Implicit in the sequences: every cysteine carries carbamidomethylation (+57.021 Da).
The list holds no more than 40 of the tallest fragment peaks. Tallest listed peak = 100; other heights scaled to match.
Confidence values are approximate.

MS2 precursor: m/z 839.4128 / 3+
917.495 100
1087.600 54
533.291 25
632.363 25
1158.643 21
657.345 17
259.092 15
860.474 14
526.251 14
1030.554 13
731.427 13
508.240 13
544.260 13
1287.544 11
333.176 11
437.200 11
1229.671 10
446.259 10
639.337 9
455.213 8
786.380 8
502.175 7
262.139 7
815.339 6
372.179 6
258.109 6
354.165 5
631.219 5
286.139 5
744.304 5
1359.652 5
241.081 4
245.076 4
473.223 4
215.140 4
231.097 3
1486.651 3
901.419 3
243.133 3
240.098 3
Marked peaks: y2 +DK at 262.139; y3 +A at 333.176; y4 +L at 446.259; y5 +S at 533.291; y6 +V at 632.363; y7 +V at 731.427; y8 +E at 860.474; y9 +G at 917.495; y11 +GI at 1087.600; y12 +A at 1158.643; y13 +A at 1229.671; b2 +EE at 259.092; b3 +I at 372.179; b4 +T at 473.223; b5 +A at 544.260; b6 +L at 657.345; b7 +E at 786.380; b8 +D at 901.419; b11 +EQE at 1287.544; b14 +AAG at 1486.651; b2-H2O at 241.081; b3-H2O at 354.165; b4-H2O at 455.213; b5-H2O at 526.251; b6-H2O at 639.337; a2 at 231.097; IT internal at 215.140; EQ-H2O internal at 240.098; EI internal at 243.133; ED internal at 245.076; EQ internal at 258.109; GEV internal at 286.139; EDEQ internal at 502.175
Putative peptide: EEITALEDEQEAAGIGEVVSLADK (prob. 99%)
Modifications: none
Elemental formula: C106H174N26O44
Theoretical neutral mass: 2515.2177 Da
Precursor mass error: -0.5 ppm
Protein: DUF4110 domain-containing protein (SMACR_00381, A0A8S8ZMV9)
Protein positions: 675-698
Species: Sordaria macrospora

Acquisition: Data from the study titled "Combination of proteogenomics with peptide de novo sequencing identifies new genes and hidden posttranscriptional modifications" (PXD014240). The sample was sourced from Sordaria macrospora. Sample details: strain: R19027 (wild type); genotype: wild type; genome: PRJNA391581; material: mycelium; time: 7 days; medium: BMM liquid medium; method: trypsin digestion, pH 8. Digestion was done with trypsin.